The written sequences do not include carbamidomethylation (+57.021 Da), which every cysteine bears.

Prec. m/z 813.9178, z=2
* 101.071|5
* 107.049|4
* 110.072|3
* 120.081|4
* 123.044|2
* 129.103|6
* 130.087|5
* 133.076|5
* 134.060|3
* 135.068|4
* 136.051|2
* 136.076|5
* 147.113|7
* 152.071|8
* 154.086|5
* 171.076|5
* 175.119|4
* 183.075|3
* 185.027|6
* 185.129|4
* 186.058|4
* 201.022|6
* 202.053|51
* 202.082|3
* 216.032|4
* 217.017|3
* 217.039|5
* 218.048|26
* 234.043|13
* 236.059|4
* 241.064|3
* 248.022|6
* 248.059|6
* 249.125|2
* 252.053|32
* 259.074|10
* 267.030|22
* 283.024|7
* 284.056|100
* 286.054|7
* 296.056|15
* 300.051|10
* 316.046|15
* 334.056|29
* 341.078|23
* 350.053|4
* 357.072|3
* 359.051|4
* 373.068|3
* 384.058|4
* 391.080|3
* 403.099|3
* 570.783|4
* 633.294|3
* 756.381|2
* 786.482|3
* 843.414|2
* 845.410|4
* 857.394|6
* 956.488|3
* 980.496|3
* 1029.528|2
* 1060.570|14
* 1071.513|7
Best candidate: AIANSVDISPVM(+15.99)THR
Reliability: very likely
Modifications: oxidation on M12 | Molecular formula: C68H115N21O23S | Monoisotopic mass: 1625.8195 Da | Backbone bonds with an ion: 6 of 14 | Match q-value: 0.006 | Taxon: Danio rerio | Order taken from the database: A1-I2, A3-V6, P10-H14
Fragment annotation:
ion	m/z
y9+	1071.513
y1+	175.119
b2+	185.129
imm H	110.072
y8+	956.488
y7+	843.414
y6+	756.381

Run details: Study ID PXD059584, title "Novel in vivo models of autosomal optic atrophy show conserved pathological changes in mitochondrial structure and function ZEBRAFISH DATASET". The sample is from Danio rerio. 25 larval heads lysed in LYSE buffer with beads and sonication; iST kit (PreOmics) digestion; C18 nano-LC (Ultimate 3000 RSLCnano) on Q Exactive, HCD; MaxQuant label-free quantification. Experimental condition: material: larval heads. Digest: trypsin. Which instrument? Q Exactive. Charge deconvolution was applied to those fragments whose charge was readable.